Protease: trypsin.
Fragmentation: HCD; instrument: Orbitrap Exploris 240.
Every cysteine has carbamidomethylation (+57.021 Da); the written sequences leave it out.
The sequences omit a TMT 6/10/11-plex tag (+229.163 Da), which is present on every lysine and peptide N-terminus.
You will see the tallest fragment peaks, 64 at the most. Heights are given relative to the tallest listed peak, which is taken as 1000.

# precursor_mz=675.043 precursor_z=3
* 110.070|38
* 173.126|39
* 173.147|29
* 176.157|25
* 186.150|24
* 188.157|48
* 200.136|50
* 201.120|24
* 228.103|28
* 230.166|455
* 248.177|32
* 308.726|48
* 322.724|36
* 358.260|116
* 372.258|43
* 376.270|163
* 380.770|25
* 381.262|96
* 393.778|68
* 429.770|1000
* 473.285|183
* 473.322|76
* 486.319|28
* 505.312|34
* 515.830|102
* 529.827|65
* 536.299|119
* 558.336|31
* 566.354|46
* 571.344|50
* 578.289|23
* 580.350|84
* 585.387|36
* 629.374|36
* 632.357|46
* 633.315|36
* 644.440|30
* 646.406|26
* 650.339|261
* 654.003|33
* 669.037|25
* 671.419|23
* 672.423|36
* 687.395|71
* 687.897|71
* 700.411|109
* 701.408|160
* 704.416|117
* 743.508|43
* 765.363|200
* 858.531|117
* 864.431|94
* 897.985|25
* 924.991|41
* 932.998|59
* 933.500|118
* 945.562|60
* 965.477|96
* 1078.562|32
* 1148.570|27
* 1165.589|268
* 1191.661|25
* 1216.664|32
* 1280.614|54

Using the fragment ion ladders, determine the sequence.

For precursor m/z 675.043 and charge 3+: neutral mass 2022.107 Da.

y ladder (C-terminus first), start = water + proton (19.018):
y1 376.270: +357.252 = K(+229.16)
y2 536.299: +160.029 = C(+57.02)
y3 650.339: +114.040 = N
y4 765.363: +115.024 = D
y5 864.431: +99.068 = V
y6 965.477: +101.046 = T
y7 1078.562: +113.085 = L/I
y8 1165.589: +87.027 = S
y9 1280.614: +115.025 = tentatively D
Difference between MH+ and the last y ion: 742.50 = residues not identified by this step

For the b series, read from the N-terminus and start from a proton (1.007):
b2 644.440: +643.433 = perhaps G + K(+229.16), after taking off the terminal +229.16 (order unknown)
b3 743.508: +99.068 = V
b4 858.531: +115.023 = tentatively D
b5 945.562: +87.031 = S

These steps get as far as <643.433>V<115.023>SLTVDNCK, leaving the gaps open. L stands for leucine or isoleucine, which have the same mass.

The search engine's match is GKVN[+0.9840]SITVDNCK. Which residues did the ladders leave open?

Gap 643.433 -> [+229.1629]-GK[+229.1629] (643.442)
Gap 115.023 -> N[+0.9840] (115.027)
Total: 2022.139 Da calculated, 2022.107 Da from the precursor.

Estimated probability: 0.99
Labelled peaks:
internal-SI-CO 173.126
internal-SI 201.120
intact tag 230.166
b2²⁺ 322.724
y1-H2O 358.260
b3²⁺ 372.258
y1 376.270
b4²⁺ 429.770
b5²⁺ 473.285
b6²⁺ 529.827
y2 536.299
b7-H2O²⁺ 571.344
b7²⁺ 580.350
y3-NH3 633.315
b2 644.440
y3 650.339
precursor-H2O³⁺ 669.037
b9²⁺ 687.395
b9²⁺ isotope 687.897
b3 743.508
y4 765.363
b4 858.531
y5 864.431
b5 945.562
y6 965.477
y7 1078.562
y8-NH3 1148.570
y8 1165.589
y9 1280.614